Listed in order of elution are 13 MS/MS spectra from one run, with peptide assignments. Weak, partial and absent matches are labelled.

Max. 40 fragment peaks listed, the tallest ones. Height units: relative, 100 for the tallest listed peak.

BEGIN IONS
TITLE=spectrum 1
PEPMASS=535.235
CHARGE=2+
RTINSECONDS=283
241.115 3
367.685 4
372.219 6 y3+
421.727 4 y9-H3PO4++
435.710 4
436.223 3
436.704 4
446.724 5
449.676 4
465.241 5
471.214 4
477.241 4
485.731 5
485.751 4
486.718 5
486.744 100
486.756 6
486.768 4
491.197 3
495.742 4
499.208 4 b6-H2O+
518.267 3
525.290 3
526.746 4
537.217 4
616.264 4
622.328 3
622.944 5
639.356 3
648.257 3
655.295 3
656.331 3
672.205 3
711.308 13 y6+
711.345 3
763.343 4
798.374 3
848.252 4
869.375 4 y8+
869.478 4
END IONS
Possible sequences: {"EAASGTT[+79.9663]PQK": "65%", "EAASGT[+79.9663]TPQK": "25%"}
Localization is not certain.
Neutral mass: 1068.455 Da

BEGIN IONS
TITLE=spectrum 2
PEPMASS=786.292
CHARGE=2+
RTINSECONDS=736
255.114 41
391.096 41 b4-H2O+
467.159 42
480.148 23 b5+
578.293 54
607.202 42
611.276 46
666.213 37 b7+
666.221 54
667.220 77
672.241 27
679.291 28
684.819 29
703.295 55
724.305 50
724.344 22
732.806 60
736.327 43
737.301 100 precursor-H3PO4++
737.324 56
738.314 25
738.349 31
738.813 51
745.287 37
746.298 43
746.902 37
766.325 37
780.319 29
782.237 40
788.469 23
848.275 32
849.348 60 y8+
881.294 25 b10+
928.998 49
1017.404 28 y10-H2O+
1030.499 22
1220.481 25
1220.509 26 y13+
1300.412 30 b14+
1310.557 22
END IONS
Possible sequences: {"S[+79.9663]PSGAGEGASC[+57.0215]SDGPR": "80%", "SPS[+79.9663]GAGEGASC[+57.0215]SDGPR": "5%"}
Localization is not certain.
Neutral mass: 1570.569 Da

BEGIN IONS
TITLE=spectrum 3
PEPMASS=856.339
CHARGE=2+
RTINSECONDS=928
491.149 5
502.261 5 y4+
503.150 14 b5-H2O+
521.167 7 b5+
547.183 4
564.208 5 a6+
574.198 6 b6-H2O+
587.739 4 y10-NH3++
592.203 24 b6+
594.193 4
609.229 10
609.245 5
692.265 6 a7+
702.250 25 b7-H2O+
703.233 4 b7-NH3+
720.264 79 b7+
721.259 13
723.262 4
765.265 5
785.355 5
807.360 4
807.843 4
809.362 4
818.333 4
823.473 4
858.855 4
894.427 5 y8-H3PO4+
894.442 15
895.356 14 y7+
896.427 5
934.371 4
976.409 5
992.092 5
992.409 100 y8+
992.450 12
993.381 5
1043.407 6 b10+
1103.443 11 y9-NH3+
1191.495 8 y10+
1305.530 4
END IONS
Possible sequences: {"SGC[+57.0215]SEAQPPES[+79.9663]PETR": "90%"}
Bonds covered: 6 of 14
Neutral mass: 1710.663 Da

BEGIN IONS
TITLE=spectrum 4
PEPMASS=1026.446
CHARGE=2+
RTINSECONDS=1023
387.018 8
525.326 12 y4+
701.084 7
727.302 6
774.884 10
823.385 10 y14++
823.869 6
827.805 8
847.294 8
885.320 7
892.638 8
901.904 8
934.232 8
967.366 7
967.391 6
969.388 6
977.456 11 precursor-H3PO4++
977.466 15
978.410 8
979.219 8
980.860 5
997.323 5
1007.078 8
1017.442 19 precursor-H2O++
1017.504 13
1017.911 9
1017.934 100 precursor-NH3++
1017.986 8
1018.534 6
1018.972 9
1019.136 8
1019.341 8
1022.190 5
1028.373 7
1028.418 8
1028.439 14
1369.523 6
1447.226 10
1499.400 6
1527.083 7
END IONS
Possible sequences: {"QYDPPAESQQSES[+79.9663]PPRR": "50%", "QYDPPAESQQS[+79.9663]ESPPRR": "5%"}
Localization is not certain.
Neutral mass: 2050.877 Da

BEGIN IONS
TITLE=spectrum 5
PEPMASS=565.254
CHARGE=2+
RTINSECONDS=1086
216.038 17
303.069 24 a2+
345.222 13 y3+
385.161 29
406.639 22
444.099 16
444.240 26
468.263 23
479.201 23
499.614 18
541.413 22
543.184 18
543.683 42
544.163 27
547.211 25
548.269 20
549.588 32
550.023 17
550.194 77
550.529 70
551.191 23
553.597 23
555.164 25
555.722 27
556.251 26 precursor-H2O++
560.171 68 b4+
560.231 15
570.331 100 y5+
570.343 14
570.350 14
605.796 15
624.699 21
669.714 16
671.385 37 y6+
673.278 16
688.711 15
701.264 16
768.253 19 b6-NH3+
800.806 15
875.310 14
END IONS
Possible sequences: {"YS[+79.9663]QTPQIGR": "85%"}
Bonds covered: 3 of 8
Neutral mass: 1128.493 Da

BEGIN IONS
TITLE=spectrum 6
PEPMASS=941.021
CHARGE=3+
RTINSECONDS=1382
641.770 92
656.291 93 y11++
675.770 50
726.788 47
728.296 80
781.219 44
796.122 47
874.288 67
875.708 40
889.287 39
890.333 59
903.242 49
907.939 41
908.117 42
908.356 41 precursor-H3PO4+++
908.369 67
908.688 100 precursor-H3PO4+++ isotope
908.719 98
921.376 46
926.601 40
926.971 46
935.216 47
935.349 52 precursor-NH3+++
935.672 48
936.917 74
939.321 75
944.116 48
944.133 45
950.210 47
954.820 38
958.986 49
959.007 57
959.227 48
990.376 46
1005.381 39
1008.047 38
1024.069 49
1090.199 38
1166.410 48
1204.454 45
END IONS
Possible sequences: {"RC[+57.0215]QTAEADS[+79.9663]ES[+79.9663]DHEVPEPESEMK": "35%", "RC[+57.0215]QT[+79.9663]AEADS[+79.9663]ESDHEVPEPESEMK": "15%", "RC[+57.0215]QT[+79.9663]AEADSES[+79.9663]DHEVPEPESEMK": "5%"}
Localization is not certain.
Neutral mass: 2820.041 Da

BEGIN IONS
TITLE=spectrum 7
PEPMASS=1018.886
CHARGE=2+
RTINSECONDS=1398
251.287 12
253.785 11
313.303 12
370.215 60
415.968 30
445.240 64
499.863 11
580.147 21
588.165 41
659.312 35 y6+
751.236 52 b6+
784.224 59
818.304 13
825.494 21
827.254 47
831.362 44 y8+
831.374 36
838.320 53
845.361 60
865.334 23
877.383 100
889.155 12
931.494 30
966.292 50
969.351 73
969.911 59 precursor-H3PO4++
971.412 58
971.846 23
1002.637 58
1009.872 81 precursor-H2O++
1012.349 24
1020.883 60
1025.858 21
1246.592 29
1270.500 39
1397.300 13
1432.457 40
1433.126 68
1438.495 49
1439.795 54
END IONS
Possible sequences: {"AYADSY[+79.9663]YYEDGDQPGSR": "30%", "AY[+79.9663]ADSYYYEDGDQPGSR": "20%"}
Localization is not certain.
Neutral mass: 2035.757 Da

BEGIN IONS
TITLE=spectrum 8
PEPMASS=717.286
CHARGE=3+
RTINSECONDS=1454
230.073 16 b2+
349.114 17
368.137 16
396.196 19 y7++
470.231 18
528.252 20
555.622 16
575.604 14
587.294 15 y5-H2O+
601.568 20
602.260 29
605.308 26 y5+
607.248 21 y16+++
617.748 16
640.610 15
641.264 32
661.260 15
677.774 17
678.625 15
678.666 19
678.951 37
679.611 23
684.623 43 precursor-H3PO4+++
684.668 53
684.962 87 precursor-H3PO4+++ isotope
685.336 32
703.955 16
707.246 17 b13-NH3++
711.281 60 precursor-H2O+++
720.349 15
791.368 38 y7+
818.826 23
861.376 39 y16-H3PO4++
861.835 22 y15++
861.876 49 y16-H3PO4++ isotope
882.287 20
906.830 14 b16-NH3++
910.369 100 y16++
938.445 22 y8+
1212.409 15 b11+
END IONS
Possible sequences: {"DNTPSGKS[+79.9663]DDDFADFHSSK": "60%", "DNTPS[+79.9663]GKSDDDFADFHSSK": "30%"}
Localization is not certain.
Neutral mass: 2148.836 Da

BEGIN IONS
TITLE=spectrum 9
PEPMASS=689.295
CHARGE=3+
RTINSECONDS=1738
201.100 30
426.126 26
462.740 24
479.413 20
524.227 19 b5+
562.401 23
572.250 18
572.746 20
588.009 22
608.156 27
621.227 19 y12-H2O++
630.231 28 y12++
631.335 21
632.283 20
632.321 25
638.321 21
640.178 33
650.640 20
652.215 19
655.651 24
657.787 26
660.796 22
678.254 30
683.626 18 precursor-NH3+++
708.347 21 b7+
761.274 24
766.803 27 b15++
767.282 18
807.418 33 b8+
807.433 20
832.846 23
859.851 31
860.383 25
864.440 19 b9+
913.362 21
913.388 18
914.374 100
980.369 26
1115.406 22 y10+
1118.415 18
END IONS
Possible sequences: {"AHSPMIAVGSDDSS[+79.9663]PNAMAK": "65%", "AHSPMIAVGSDDS[+79.9663]SPNAMAK": "20%"}
Localization is not certain.
Neutral mass: 2064.863 Da

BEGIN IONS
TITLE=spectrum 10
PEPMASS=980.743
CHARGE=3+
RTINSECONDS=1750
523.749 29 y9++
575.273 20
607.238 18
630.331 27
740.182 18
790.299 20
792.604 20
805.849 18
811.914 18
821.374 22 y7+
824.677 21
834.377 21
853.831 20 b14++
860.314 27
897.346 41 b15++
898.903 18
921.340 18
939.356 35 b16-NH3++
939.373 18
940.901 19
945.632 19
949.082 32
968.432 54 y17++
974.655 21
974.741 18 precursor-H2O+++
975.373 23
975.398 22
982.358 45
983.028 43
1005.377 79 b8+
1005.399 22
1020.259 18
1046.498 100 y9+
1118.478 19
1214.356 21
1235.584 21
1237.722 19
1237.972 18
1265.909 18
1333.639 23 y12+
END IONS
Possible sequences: {"RISSS[+79.9663]S[+79.9663]VQPC[+57.0215]SEEVSTPQDSLAQC[+57.0215]K": "15%", "RISS[+79.9663]SS[+79.9663]VQPC[+57.0215]SEEVSTPQDSLAQC[+57.0215]K": "15%", "RIS[+79.9663]SSS[+79.9663]VQPC[+57.0215]SEEVSTPQDSLAQC[+57.0215]K": "15%", "RISS[+79.9663]S[+79.9663]SVQPC[+57.0215]SEEVSTPQDSLAQC[+57.0215]K": "15%"}
Localization is not certain.
Neutral mass: 2939.207 Da

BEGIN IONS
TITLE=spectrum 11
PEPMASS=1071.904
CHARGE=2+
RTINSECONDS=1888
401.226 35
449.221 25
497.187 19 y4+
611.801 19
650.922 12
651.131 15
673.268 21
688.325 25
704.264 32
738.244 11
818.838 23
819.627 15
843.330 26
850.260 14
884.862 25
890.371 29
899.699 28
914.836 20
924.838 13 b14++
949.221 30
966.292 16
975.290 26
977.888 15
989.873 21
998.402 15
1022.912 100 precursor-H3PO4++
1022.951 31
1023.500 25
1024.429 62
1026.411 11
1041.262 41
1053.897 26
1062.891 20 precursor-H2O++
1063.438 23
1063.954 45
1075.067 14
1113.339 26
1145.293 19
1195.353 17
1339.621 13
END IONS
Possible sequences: {"Y[+79.9663]REVRDEDDDWSSDEF": "35%", "YREVRDEDDDWS[+79.9663]SDEF": "15%", "YREVRDEDDDWSS[+79.9663]DEF": "10%"}
Localization is not certain.
Neutral mass: 2141.793 Da

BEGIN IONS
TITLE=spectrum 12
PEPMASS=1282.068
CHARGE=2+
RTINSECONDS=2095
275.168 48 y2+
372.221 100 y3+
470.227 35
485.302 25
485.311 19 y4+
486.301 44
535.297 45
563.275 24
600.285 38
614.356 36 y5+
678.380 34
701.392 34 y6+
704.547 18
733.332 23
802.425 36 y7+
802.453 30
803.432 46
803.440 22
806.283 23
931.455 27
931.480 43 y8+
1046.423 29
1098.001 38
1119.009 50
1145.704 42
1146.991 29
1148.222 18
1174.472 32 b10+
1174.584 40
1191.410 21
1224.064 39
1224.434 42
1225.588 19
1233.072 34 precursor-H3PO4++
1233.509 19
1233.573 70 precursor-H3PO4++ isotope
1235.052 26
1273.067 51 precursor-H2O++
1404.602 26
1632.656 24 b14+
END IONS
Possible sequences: {"TAVQY[+79.9663]IESSDSEEIETSELPQK": "50%", "TAVQYIES[+79.9663]SDSEEIETSELPQK": "15%", "TAVQYIESSDS[+79.9663]EEIETSELPQK": "10%", "TAVQYIESS[+79.9663]DSEEIETSELPQK": "10%"}
Localization is not certain.
Neutral mass: 2562.121 Da

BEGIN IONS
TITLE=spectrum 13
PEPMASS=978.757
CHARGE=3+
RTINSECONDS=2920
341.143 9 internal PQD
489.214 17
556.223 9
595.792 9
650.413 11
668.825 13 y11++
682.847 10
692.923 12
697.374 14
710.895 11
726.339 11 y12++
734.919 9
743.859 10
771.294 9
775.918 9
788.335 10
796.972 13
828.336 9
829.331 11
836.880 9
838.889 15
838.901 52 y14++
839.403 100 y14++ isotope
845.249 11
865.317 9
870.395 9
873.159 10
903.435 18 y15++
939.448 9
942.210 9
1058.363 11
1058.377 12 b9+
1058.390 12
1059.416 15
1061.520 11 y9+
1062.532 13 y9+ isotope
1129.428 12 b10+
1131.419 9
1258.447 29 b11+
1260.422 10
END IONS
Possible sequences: {"DAAAEY[+79.9663]DELAEPQDFQDDPDIIAFR": "90%"}
Bonds covered: 6 of 24
Neutral mass: 2933.249 Da

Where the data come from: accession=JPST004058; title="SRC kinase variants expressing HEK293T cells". Derived from Homo sapiens. Recorded for this sample: strain: HEK293T; material: cell lysate; extract: TiO2 phosphopeptide enrichment. Proteolysis: trypsin.